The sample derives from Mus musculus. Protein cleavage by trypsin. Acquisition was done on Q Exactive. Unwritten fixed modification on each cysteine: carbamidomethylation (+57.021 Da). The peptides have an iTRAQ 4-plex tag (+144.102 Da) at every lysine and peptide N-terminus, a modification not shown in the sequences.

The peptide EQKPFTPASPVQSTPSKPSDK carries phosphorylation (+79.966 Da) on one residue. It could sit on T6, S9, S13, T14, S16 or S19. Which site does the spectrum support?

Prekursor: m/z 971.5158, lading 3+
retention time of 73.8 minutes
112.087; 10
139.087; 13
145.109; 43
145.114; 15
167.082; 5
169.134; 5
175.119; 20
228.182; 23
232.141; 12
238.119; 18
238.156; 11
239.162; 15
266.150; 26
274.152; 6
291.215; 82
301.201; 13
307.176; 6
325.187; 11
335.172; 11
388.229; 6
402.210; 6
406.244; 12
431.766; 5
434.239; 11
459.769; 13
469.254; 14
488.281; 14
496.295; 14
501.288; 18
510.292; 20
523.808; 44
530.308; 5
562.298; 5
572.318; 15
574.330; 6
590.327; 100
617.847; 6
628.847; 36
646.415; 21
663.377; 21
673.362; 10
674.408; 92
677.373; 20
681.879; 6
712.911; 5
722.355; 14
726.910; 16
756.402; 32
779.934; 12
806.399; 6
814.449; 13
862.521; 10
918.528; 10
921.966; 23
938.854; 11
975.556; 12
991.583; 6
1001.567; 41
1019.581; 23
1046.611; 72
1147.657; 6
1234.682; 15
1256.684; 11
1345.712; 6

Putting the modification on S9 matches b6 2+ at 510.292 and b6 at 1019.581; putting it on T6 does not. S9, not S13, is consistent with y10 2+ at 681.879, y12 2+ at 779.934 and y9 at 1234.682. S9 fits y10 2+ at 681.879, y12 2+ at 779.934 and y9 at 1234.682; the alternative, T14, fails to. The site is S9, that is, EQKPFTPAS[+79.9663]PVQSTPSKPSDK.

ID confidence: secure, 99%
Explained peaks:
291.215,y1
406.244,y2
590.327,y4
862.521,y5
431.766,y5 2+
1046.611,y7
523.808,y7 2+
1147.657,y8
574.330,y8 2+
1234.682,y9
617.847,y9 2+
681.879,y10 2+
779.934,y12 2+
274.152,b1
402.210,b2
674.408,b3
918.528,b5
459.769,b5 2+
1019.581,b6
510.292,b6 2+
388.229,y2-H2O
572.318,y4-H2O
1345.712,y10-NH3
673.362,y10-NH3 2+
814.449,y13-H3PO4 2+
1001.567,b6-H2O
501.288,b6-H2O 2+
1256.684,b9-H3PO4
628.847,b9-H3PO4 2+
677.373,b10-H3PO4 2+
726.910,b11-H3PO4 2+
646.415,a3
991.583,a6
938.854,precursor-H3PO4 3+
325.187,internal PVQ
756.402,internal PSKPSD
145.109,tag ion